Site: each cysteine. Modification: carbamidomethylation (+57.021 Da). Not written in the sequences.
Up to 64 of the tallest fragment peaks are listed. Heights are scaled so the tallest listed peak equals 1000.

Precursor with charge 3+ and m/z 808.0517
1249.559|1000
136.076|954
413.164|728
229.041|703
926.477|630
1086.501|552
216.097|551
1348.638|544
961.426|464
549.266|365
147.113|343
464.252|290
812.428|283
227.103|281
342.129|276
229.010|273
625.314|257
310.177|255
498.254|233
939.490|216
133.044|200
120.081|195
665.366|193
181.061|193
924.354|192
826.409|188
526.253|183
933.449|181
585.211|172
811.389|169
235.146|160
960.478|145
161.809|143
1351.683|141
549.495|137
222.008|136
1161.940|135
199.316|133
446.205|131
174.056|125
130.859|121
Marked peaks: 147.113 y1 +K; 310.177 y2 +Y; 665.366 y5 +NQL; 812.428 y6 +F; 926.477 y7 +N; 1086.501 y8 +C; 1249.559 y9 +Y; 1348.638 y10 +V; 216.097 b2 +SQ; 549.266 b5 +YGL; 961.426 b9; 227.103 int PE; 342.129 int PED; 413.164 int PEDA; 526.253 int PEDAI; 585.211 int YCNF; 120.081 immonium F; 133.044 immonium C(cam); 136.076 immonium Y
Assignment: SQYGLPEDAIVYCNFNQLYK
Certainty: 0.99
Elemental formula: C110H160N26O34S | Precursor mass error: +0.9 ppm | Share of listed intensity explained: 65% | Organism: Homo sapiens | Precursor neutral mass: 2421.133 Da

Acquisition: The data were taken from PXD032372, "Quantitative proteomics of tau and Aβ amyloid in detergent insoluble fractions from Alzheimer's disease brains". This one is from Homo sapiens. Experimental condition: material: frontal cortex; clinical group: Alzheimer's disease. For digestion, trypsin was used. Setup: Orbitrap Eclipse, HCD.